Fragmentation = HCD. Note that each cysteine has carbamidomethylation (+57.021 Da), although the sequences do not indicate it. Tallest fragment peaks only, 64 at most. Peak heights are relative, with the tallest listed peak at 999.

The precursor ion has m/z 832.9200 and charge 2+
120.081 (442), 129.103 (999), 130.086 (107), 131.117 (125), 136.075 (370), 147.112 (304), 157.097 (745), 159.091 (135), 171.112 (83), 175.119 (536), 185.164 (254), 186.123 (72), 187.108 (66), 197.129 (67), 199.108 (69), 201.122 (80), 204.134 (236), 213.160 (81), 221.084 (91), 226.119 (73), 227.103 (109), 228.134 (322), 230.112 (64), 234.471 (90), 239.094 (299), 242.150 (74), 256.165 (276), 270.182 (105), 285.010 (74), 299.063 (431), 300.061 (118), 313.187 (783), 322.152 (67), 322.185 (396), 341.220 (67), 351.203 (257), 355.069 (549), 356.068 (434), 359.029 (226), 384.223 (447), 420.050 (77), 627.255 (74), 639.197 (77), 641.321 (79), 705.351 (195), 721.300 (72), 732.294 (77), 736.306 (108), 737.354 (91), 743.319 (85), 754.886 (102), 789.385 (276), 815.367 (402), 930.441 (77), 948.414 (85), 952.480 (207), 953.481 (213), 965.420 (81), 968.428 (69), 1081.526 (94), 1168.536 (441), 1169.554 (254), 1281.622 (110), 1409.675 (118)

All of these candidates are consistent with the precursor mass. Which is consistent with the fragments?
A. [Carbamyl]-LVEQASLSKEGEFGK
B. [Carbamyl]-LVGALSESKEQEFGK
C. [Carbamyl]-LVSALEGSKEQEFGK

B. Matched b and y fragment ions: 8 for A, 16 for B and 10 for C.

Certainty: 90%
Peaks accounted for: 120.08 = imm F | 129.10 = a1 | 130.09 = y1-NH3 | 147.11 = y1 | 157.10 = b1 | 186.12 = y2-H2O | 187.11 = y2-NH3 | 201.12 = internal LS | 204.13 = y2 | 228.13 = internal VGA | 242.15 = internal GAL | 256.17 = b2 | 313.19 = b3 | 341.22 = internal VGAL | 351.20 = y3 | 384.22 = b4 | 641.32 = y11++ | 705.35 = y13++ | 737.35 = y6 | 754.89 = y14++ | 952.48 = y8 | 953.48 = y8 13C | 1081.53 = y9 | 1168.54 = y10 | 1281.62 = y11 | 1409.68 = y13